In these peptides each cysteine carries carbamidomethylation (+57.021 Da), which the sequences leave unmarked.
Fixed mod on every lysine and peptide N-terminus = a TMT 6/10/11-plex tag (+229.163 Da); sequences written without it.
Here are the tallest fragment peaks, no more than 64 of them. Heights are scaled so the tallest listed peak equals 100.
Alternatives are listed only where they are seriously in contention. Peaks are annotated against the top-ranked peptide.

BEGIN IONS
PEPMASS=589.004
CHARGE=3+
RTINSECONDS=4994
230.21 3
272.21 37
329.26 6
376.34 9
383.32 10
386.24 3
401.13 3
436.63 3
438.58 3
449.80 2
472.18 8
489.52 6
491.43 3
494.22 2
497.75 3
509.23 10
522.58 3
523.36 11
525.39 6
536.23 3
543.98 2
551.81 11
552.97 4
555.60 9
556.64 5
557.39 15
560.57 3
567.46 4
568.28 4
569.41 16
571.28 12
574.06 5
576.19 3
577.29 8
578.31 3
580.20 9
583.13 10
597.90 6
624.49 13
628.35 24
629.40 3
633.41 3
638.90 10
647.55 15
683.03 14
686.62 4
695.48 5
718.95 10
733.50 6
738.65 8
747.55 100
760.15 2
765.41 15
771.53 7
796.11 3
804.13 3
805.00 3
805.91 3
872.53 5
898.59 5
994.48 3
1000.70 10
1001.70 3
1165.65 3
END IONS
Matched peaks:
272.21,y2+
472.18,y4+
628.35,y6+
765.41,y7+
994.48,y9+
497.75,y9++
718.95,y13++
329.26,b1+
525.39,b3+
624.49,b4+
771.53,b5+
872.53,b6+
1000.70,b7+
569.41,b8++
597.90,b9++
647.55,b10++
683.03,b11++
747.55,b12++
796.11,b13++
738.65,b12-H2O++
383.32,y7++ or y3-H2O+
571.28,y5+ or y10++
583.13,prec-H2O+++
629.40,y6+ 13C
1001.70,b7+ 13C
Putative IDs:
#1 VPVVFTQHGVAEPR (confidence 99%)
Theoretical neutral mass: 1763.9885 Da; Backbone bonds with an ion: 12 of 13; Protein's organism: Homo sapiens; Precursor neutral mass: 1763.990 Da; Stretches of unproven order: P2-V3

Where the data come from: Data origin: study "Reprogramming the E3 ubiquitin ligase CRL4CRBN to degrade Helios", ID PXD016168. Source species: Homo sapiens. Sample details: run type: fraction series; strain: Jurkat; material: cells; health: T-cell acute lymphoblastic leukemia cell line; time: 4 hours; tmt channels: vehicle (DMSO) x3, ALV1 1 µM, ALV2 1 µM; fraction: 10. enzyme=trypsin. These are CID spectra acquired on Orbitrap Fusion Lumos. MS2 resolution: low (0.5 m/z tolerance).